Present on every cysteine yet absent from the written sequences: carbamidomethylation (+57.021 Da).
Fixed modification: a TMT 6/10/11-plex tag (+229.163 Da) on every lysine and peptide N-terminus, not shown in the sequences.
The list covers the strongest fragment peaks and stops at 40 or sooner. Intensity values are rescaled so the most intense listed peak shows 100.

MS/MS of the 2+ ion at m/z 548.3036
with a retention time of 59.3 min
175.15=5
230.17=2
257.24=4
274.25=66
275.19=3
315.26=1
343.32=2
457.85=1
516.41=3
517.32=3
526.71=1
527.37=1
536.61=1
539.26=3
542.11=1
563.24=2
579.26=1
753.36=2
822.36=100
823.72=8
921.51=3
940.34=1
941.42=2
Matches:
- IGYGSDVR	0.98
Mods: only the fixed ones | Calculated monoisotopic mass: 1094.5923 Da | Mass error: +0.3 ppm | Explained intensity: 87% | Bonds covered: 4 of 7 | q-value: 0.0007 | Protein match: Ribosomal protein L32 (PAPYR_203, A0ABQ8UV44) | Neutral mass: 1094.593 Da | Order taken from the database: G2-Y3, G4-D6
Assigned peaks: 175.15 -> y1+, 257.24 -> y2-NH3+, 274.25 -> y2+, 315.26 -> a1+, 343.32 -> b1+, 539.26 -> precursor-H2O++, 563.24 -> b3+, 753.36 -> y7+, 822.36 -> b6+, 921.51 -> b7+

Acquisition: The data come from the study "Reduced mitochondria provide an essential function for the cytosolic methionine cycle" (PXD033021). Sample species: Paratrimastix pyriformis. Conditions of this sample: material: cells; tmt channels: differential centrifugation subcellular fractions (LOPIT). The peptides result from digestion with trypsin. Mass spectrometer: Orbitrap Fusion. Fragmentation method: CID. MS2 resolution: low (0.5 m/z tolerance).